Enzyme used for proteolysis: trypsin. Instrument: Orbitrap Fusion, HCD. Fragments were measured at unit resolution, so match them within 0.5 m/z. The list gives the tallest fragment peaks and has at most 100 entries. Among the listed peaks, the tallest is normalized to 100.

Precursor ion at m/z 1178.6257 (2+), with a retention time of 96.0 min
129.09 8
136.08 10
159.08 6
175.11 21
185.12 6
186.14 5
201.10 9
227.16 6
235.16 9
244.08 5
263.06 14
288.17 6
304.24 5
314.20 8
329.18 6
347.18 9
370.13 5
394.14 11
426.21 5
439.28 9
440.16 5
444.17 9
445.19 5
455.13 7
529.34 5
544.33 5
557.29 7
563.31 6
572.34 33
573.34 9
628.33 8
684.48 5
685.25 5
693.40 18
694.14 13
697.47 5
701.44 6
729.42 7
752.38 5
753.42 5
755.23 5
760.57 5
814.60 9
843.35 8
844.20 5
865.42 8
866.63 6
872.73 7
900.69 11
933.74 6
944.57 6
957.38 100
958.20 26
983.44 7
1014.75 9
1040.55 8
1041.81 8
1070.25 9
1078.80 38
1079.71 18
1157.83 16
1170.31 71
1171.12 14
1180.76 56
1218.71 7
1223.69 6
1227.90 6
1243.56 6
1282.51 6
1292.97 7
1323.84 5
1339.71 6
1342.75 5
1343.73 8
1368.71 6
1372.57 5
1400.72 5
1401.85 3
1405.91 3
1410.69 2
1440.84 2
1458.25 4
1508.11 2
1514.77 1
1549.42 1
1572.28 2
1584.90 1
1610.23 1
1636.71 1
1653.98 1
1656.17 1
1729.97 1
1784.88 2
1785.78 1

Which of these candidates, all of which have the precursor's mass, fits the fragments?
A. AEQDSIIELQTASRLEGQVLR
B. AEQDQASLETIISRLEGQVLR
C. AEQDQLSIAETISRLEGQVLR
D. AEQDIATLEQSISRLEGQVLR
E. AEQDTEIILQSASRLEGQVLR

Selected: D, AEQDIATLEQSISRLEGQVLR. Matched b and y ions by option: 13 for A, 16 for B, 17 for C, 21 for D and 16 for E.

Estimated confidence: near certain
Fragment matches:
y1 175.11
b2 201.10
y2 288.17
b3 329.18
b4-H2O 426.21
b4 444.17
a5 529.34
b5 557.29
y5 572.34
y5 isotope 573.34
b6 628.33
y12 2+ 693.40
y6 701.44
b7 729.42
y7 or y14 2+ 814.60
y15 2+ 865.42
y16 2+ 900.69
y17 2+ 957.38
y18 2+ 1014.75
y9-NH3 1040.55
y19 2+ 1078.80
b16 1784.88
b16 isotope 1785.78